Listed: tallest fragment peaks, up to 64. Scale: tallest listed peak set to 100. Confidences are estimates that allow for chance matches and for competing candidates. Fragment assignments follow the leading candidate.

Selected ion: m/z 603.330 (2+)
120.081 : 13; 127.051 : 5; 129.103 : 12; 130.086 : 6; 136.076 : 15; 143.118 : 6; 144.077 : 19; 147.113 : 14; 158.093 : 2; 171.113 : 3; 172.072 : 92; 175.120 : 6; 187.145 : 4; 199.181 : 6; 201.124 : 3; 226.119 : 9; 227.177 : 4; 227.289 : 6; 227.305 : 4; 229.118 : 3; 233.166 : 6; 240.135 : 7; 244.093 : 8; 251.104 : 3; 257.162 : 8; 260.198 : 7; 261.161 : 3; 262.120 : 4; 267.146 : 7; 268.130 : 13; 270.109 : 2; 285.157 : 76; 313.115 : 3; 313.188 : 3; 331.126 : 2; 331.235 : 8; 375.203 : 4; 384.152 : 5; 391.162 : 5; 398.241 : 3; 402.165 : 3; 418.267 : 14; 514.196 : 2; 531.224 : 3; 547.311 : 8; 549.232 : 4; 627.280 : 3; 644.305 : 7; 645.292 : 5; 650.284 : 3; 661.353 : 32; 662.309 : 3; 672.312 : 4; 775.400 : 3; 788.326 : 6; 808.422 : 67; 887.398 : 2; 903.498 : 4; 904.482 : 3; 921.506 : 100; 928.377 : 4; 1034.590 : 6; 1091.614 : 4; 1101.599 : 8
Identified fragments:
147.113,y1
260.198,y2
331.235,y3
418.267,y4
547.311,y5
661.353,y6
808.422,y7
921.506,y8
1034.590,y9
1091.614,y10
172.072,b2
285.157,b3
398.241,b4
129.103,y1-H2O
130.086,y1-NH3
903.498,y8-H2O
904.482,y8-NH3
267.146,b3-H2O
268.130,b3-NH3
144.077,a2
257.162,a3
143.118,internal GI-CO
171.113,internal GI
199.181,internal IL-CO
227.177,internal IL
233.166,internal LF-CO
244.093,internal NE
261.161,internal LF
262.120,internal FN
313.115,internal NES-H2O
331.126,internal NES
375.203,internal LFN
391.162,internal FNE
402.165,internal NESA
120.081,Imm-F
Top hit: NGILFNESALK
How sure: 99%
Other possibilities: none
Modified residues: none
Elemental formula: C54H88N14O17
Monoisotopic mass: 1204.6452 Da
Bonds covered: 10 of 10
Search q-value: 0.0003
Neutral mass: 1204.645 Da
Order taken from the database: none

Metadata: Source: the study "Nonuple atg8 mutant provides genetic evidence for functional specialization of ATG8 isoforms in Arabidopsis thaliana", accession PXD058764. Sample organism: Arabidopsis thaliana. Sample conditions: strain: Col-0; material: seedlings, 7-day-old; extract: streptavidin pull-down of biotinylated proteins, on-bead trypsin digest. Proteins were subjected to digestion with trypsin. Note that the data were acquired on Orbitrap Exploris 480 with HCD fragmentation.